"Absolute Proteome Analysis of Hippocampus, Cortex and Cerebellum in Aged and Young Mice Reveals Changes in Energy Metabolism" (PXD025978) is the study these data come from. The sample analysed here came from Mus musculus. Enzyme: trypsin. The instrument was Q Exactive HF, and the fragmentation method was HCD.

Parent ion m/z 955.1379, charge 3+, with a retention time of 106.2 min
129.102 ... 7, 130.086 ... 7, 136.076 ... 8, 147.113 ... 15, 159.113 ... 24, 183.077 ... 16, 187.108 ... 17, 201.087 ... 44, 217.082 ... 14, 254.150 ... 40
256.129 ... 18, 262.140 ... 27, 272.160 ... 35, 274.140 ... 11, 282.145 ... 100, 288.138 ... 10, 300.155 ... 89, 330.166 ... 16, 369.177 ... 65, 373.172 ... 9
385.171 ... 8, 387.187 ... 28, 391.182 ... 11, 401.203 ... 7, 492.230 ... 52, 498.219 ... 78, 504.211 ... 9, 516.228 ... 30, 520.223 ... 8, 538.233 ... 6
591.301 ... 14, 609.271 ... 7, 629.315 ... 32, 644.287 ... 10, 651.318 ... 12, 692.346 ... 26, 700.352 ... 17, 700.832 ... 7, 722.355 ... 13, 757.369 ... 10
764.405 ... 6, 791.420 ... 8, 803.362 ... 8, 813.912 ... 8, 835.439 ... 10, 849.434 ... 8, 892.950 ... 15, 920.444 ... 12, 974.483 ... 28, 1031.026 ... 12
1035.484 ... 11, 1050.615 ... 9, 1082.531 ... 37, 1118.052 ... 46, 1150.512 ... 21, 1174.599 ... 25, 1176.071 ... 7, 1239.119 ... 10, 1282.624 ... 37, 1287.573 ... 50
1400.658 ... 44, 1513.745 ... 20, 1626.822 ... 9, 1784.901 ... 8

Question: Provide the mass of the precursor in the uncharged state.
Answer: First m/z − 1.00728, then × 3: 2862.392 Da.

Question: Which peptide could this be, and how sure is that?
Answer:
* [+42.0106]-ASVSELACIYSALILHDDEVTVTEDK (confidence 99%)

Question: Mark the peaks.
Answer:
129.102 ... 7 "y1-H2O", 130.086 ... 7 "y1-NH3", 136.076 ... 8 "Y immonium", 147.113 ... 15 "y1", 159.113 ... 24 "int. SV-CO", 183.077 ... 16 "b2-H2O", 187.108 ... 17 "int. SV", 201.087 ... 44 "b2", 217.082 ... 14 "int. SE", 254.150 ... 40 "n/a"
256.129 ... 18 "int. SVS-H2O", 262.140 ... 27 "y2", 272.160 ... 35 "a3", 274.140 ... 11 "int. SVS", 282.145 ... 100 "b3-H2O", 288.138 ... 10 "int. LAC", 300.155 ... 89 "b3", 330.166 ... 16 "int. SEL", 369.177 ... 65 "b4-H2O", 373.172 ... 9 "y3-H2O"
385.171 ... 8 "n/a", 387.187 ... 28 "b4", 391.182 ... 11 "y3", 401.203 ... 7 "int. SELA", 492.230 ... 52 "y4", 498.219 ... 78 "b5-H2O", 504.211 ... 9 "n/a", 516.228 ... 30 "b5", 520.223 ... 8 "n/a", 538.233 ... 6 "n/a"
591.301 ... 14 "y5", 609.271 ... 7 "n/a", 629.315 ... 32 "b6", 644.287 ... 10 "y11^2", 651.318 ... 12 "n/a", 692.346 ... 26 "y6", 700.352 ... 17 "b7", 700.832 ... 7 "y12^2", 722.355 ... 13 "n/a", 757.369 ... 10 "y13^2"
764.405 ... 6 "n/a", 791.420 ... 8 "y7", 803.362 ... 8 "b8", 813.912 ... 8 "y14^2", 835.439 ... 10 "n/a", 849.434 ... 8 "y15^2", 892.950 ... 15 "y16^2", 920.444 ... 12 "n/a", 974.483 ... 28 "y17^2", 1031.026 ... 12 "y18^2"
1035.484 ... 11 "y9", 1050.615 ... 9 "n/a", 1082.531 ... 37 "y19^2", 1118.052 ... 46 "y20^2", 1150.512 ... 21 "y10", 1174.599 ... 25 "y21^2", 1176.071 ... 7 "n/a", 1239.119 ... 10 "y22^2", 1282.624 ... 37 "y23^2", 1287.573 ... 50 "y11"
1400.658 ... 44 "y12", 1513.745 ... 20 "y13", 1626.822 ... 9 "y14", 1784.901 ... 8 "y16"

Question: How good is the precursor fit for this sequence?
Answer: Computed m/z 955.1354, giving +2.6 ppm error.

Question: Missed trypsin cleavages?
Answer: No site was missed.